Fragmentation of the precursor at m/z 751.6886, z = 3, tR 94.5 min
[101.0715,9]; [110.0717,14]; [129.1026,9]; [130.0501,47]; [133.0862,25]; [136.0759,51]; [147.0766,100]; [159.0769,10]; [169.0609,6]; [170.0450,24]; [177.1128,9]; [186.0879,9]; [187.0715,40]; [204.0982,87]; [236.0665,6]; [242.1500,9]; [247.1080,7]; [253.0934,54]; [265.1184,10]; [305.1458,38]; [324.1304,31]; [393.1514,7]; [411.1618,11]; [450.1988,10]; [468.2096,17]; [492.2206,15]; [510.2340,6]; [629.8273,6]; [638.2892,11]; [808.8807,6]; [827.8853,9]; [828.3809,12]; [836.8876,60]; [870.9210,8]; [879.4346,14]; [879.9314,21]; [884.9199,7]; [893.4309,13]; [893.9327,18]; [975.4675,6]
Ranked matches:
1. DHASVQLNVGHVDENGIYTGQ (prob. 0.99)
Modifications: none | Theoretical neutral mass: 2252.0458 Da | Cleavages seen: 10 of 20 | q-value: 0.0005 | Observed mass: 2252.044 Da | Specificity: one end was not made by the enzyme | Stretches of unproven order: D1-H2, L7-G16
Interpreted peaks:
| m/z | ion |
|---|---|
| 147.0766 | y1 |
| 204.0982 | y2 |
| 836.8876 | b16(2+) |
| 253.0934 | b2 |
| 136.0759 | Imm-Y |
| 130.0501 | y1-NH3 |
| 187.0715 | y2-NH3 |
| 305.1458 | y3 |
| 324.1304 | b3 |
| 893.9327 | b17(2+)+i |
| 468.2096 | y4 |
| 492.2206 | b5-H2O |
| 110.0717 | Imm-H |
| 893.4309 | b17(2+) |
| 828.3809 | b16-NH3(2+) |
| 411.1618 | b4 |
| 638.2892 | b6 |
| 450.1988 | y4-H2O |
| 265.1184 | internal-YT |
| 159.0769 | internal-AS |
| 827.8853 | b16-H2O(2+) |
| 101.0715 | Imm-Q |
| 186.0879 | y2-H2O |
| 242.1500 | internal-QL |
| 884.9199 | b17-NH3(2+) |
| 247.1080 | internal-YT-H2O |
| 393.1514 | b4-H2O |
| 510.2340 | b5 |

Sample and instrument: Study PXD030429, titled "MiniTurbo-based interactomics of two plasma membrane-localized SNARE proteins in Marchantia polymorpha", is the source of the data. Organism(s): Marchantia polymorpha. Proteolysis was carried out with trypsin. Instrument: Q Exactive, HCD.